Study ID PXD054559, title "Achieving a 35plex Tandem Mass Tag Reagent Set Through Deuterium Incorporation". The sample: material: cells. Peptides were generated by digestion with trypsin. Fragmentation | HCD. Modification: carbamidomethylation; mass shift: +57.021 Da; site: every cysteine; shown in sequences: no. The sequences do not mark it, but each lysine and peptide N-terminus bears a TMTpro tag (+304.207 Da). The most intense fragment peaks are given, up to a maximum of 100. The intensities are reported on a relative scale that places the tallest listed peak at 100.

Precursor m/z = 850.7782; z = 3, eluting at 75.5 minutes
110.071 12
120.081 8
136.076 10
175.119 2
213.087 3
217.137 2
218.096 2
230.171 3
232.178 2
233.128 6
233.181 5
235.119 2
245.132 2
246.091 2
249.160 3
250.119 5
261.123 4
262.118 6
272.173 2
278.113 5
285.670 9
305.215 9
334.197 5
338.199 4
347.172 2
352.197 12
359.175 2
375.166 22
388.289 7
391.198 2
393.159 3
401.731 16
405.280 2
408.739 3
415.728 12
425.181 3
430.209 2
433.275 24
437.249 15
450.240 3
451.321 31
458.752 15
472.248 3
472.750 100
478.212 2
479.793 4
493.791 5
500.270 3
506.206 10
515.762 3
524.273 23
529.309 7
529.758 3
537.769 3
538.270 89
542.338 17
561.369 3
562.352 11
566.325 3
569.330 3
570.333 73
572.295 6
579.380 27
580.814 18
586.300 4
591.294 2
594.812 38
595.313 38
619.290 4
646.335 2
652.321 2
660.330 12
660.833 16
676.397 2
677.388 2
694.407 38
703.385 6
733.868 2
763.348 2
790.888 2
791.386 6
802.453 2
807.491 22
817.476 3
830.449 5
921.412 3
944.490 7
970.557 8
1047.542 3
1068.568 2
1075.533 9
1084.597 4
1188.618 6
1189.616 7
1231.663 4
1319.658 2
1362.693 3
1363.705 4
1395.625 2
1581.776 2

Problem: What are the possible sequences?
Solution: QHPYNMIMFNYLDQK [confident, 99%]

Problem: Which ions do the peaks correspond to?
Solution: b5++ = 472.750 | b6++ = 538.270 | b2+ = 570.333 | y3+ = 694.407 | b7++ M+1 = 595.313 | b7++ = 594.812 | y1+ = 451.321 | y2+ = 579.380 | b1+ = 433.275 | internal PYN = 375.166 | y4+ = 807.491 | a2+ = 542.338 | b8++ M+1 = 660.833 | b4++ = 415.728 | b8++ = 660.330 | imm. H = 110.071 | y2-NH3+ = 562.352 | internal PYNM = 506.206 | imm. Y = 136.076 | intact tag = 305.215 | b6+ = 1075.533 | b2++ = 285.670 | imm. F = 120.081 | y5+ = 970.557 | b5+ = 944.490 | b7+ M+1 = 1189.616 | internal FN = 262.118 | b7+ = 1188.618 | internal PY-CO = 233.128 | internal YN-CO = 250.119 | b4+ = 830.449 | b3++ = 334.197 | internal YN = 278.113 | y6+ = 1084.597 | y7+ = 1231.663 | b7-NH3++ = 586.300 | internal PY = 261.123 | internal PYNMI = 619.290 | y2-H2O+ = 561.369 | internal MFN = 393.159 | a6+ = 1047.542 | b6-NH3++ = 529.758 | internal FNY = 425.181 | b8+ = 1319.658 | internal NM = 246.091 | b9++ = 733.868 | a4+ = 802.453 | internal HP = 235.119 | internal NYL = 391.198 | b10++ = 790.888 | internal NMI = 359.175 | internal NM-CO = 218.096 | y3-H2O+ = 676.397 | a1+ = 405.280 | internal MI-CO = 217.137 | internal MI = 245.132

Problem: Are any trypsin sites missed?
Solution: It has none.

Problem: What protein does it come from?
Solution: Antiviral innate immune response receptor RIG-I (RIGI, O95786), residues 380 to 394.